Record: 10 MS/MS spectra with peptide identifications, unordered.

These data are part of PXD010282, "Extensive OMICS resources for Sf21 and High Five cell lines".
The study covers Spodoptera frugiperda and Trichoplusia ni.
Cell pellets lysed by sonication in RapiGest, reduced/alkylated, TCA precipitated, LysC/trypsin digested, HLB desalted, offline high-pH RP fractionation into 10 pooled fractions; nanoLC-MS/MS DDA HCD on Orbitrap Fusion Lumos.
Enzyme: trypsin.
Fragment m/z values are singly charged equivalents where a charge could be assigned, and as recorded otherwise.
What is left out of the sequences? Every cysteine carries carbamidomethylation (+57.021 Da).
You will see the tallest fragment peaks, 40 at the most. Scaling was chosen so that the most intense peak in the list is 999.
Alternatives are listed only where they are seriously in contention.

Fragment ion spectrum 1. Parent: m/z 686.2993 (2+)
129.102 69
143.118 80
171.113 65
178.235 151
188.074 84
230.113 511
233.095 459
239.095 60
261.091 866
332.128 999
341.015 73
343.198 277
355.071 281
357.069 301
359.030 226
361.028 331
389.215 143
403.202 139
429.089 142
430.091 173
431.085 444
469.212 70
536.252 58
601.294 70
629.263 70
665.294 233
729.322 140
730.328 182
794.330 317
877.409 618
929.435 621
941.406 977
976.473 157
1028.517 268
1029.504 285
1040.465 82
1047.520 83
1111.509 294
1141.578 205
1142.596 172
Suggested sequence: MEAVFEEM[Oxidation]NQK (99%)
Peak assignments:
129.102 y1-H2O
143.118 int. AV-CO
171.113 int. AV
233.095 a2
261.091 b2
332.128 b3
389.215 y3
536.252 y4
601.294 y5-CH4SO
665.294 y5
794.330 y6
877.409 y7-CH4SO
941.406 y7
976.473 y8-CH4SO
1040.465 y8
1111.509 y9

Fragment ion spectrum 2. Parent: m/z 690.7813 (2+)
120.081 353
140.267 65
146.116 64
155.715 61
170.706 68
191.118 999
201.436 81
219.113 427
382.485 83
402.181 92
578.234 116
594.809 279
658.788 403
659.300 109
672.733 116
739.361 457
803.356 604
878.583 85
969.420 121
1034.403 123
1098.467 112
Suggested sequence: AFEDDPQHM[Oxidation]M[Oxidation]K (90%)
Peak assignments:
120.081 Imm-F
191.118 a2
219.113 b2
402.181 y6(2+)
578.234 y4
803.356 y6

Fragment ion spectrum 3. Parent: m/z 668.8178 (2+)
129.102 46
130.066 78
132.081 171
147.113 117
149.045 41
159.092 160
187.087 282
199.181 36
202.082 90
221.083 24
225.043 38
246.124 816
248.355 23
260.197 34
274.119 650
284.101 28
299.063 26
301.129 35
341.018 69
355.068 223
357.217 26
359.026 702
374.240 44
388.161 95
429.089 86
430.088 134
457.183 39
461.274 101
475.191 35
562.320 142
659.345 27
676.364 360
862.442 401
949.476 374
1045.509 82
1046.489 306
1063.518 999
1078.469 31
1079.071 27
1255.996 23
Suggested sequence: SWNSWNTSNLK (99%)
Peak assignments:
129.102 y1-H2O
147.113 y1
159.092 Imm-W
202.082 int. NS
246.124 a2
260.197 y2
274.119 b2
301.129 int. WN
357.217 y3-NH3
374.240 y3
388.161 b3
457.183 b4-H2O
461.274 y4
475.191 b4
562.320 y5
676.364 y6
862.442 y7
949.476 y8
1045.509 y9-H2O
1046.489 y9-NH3
1063.518 y9

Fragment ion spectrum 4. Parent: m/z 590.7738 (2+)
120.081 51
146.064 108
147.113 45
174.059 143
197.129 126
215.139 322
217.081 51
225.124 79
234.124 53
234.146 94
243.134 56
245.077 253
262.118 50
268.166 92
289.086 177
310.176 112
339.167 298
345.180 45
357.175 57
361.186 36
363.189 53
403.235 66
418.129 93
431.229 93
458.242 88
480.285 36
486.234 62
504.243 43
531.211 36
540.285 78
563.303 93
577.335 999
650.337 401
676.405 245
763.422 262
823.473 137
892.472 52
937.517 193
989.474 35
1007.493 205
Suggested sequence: [Acetyl]-MDELSSLESK (99%)
Peak assignments:
146.064 a1
147.113 y1
174.059 b1
234.146 y2
289.086 b2
345.180 y3-H2O
363.189 y3
418.129 b3
531.211 b4
563.303 y5
650.337 y6
763.422 y7
892.472 y8
989.474 y9-H2O
1007.493 y9

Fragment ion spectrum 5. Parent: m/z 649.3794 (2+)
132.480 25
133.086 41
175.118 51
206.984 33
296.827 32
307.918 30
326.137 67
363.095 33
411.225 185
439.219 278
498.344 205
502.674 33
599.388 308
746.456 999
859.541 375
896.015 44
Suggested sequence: [Gln->pyro-Glu]-QDVLLFTPILR (99%)
Peak assignments:
175.118 y1
326.137 b3
411.225 a4
439.219 b4
498.344 y4
599.388 y5
746.456 y6
859.541 y7

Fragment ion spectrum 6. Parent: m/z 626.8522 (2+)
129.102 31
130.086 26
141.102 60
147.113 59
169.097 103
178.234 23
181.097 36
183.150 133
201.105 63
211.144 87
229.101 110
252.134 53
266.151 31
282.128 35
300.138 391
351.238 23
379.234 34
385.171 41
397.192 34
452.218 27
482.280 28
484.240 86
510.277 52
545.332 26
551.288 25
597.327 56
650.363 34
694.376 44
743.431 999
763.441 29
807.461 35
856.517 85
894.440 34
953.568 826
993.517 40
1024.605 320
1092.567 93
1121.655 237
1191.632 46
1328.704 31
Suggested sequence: MPAPIPTGEVIK (99%)
Peak assignments:
129.102 y1-H2O
130.086 y1-NH3
141.102 int. PA-CO
147.113 y1
169.097 int. PA
183.150 int. PI-CO
201.105 a2
211.144 int. PI
229.101 b2
266.151 int. PAP
282.128 b3-H2O
300.138 b3
379.234 int. PAPI
385.171 int. PTGE
397.192 b4
482.280 a5
484.240 int. PTGEV
510.277 b5
545.332 y5
597.327 int. PTGEVI
743.431 y7
856.517 y8
894.440 b9
953.568 y9
993.517 b10
1024.605 y10
1121.655 y11

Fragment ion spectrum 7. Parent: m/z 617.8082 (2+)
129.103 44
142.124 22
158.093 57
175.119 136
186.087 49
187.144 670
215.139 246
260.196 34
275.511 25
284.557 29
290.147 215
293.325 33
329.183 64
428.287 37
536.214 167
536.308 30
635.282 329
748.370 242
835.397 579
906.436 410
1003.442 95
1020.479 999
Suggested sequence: TLNASLVMDDR (99%)
Peak assignments:
158.093 y1-NH3
175.119 y1
186.087 int. NA
187.144 a2
215.139 b2
290.147 y2
329.183 b3
536.214 y4
635.282 y5
748.370 y6
835.397 y7
906.436 y8
1020.479 y9

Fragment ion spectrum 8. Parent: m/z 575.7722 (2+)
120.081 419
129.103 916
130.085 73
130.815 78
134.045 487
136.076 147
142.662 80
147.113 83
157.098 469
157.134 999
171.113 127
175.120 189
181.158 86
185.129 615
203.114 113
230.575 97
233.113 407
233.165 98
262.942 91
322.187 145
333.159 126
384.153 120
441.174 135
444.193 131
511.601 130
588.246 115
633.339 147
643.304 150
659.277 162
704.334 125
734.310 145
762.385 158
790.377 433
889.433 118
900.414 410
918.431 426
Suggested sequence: AIEGSQGFAGVD (90%)
Peak assignments:
120.081 Imm-F
129.103 int. GV-CO
134.045 y1
157.098 int. GV
157.134 a2
185.129 b2
233.113 y2
643.304 b7
790.377 b8
900.414 b10-H2O
918.431 b10

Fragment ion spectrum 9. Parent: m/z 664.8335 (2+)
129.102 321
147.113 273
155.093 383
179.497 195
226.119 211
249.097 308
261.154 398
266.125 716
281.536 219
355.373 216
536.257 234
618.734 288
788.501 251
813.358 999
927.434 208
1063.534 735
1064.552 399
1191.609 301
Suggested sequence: HQAFEAEIAANK (90%)
Peak assignments:
129.102 y1-H2O
147.113 y1
249.097 b2-NH3
261.154 y2
266.125 b2
813.358 b7
1063.534 y10
1191.609 y11

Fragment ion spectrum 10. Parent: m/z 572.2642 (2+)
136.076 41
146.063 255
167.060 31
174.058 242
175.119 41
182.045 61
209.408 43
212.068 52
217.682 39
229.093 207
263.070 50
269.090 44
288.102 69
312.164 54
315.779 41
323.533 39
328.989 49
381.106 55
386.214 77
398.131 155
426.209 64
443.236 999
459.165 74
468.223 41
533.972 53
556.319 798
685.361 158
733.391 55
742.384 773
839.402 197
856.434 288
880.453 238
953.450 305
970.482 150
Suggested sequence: [Acetyl]-MNNGEIGGGPR (99%)
Peak assignments:
146.063 a1
174.058 b1
175.119 y1
229.093 int. NN
288.102 b2
312.164 y3-NH3
386.214 y4
426.209 y5-NH3
443.236 y5
459.165 b4
556.319 y6
685.361 y7
742.384 y8
839.402 y9-NH3
856.434 y9
953.450 y10-NH3